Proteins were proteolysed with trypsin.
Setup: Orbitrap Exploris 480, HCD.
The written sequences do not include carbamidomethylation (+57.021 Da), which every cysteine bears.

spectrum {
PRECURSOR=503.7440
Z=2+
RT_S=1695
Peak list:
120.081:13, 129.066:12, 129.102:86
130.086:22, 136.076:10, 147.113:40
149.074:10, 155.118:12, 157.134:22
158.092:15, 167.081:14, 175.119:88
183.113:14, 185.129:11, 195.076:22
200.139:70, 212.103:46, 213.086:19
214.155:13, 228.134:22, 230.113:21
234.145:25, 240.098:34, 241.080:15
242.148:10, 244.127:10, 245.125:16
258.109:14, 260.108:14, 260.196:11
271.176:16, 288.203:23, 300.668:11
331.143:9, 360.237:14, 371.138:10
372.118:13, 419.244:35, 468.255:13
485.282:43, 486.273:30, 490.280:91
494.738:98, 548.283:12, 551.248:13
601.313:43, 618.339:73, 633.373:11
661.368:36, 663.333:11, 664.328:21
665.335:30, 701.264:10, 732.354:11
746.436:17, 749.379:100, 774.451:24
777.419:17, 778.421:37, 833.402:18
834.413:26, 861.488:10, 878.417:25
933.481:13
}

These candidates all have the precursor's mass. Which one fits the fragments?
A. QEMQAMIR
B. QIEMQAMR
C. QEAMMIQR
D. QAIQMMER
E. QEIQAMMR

A fits best. Matching the b and y ions to the spectrum gives 8 for A, 3 for B, 4 for C, 2 for D and 4 for E.

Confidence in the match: 99%
Assignments: 158.092: y1-NH3, 175.119: y1, 230.113: a2, 240.098: b2-H2O, 241.080: b2-NH3, 258.109: b2, 260.108: MQ internal, 271.176: y2-NH3, 288.203: y2, 331.143: MQA internal, 371.138: b3-H2O, 372.118: b3-NH3, 419.244: y3, 490.280: y4, 494.738: precursor-H2O²⁺, 601.313: y5-NH3, 618.339: y5, 732.354: y6-NH3, 749.379: y6, 878.417: y7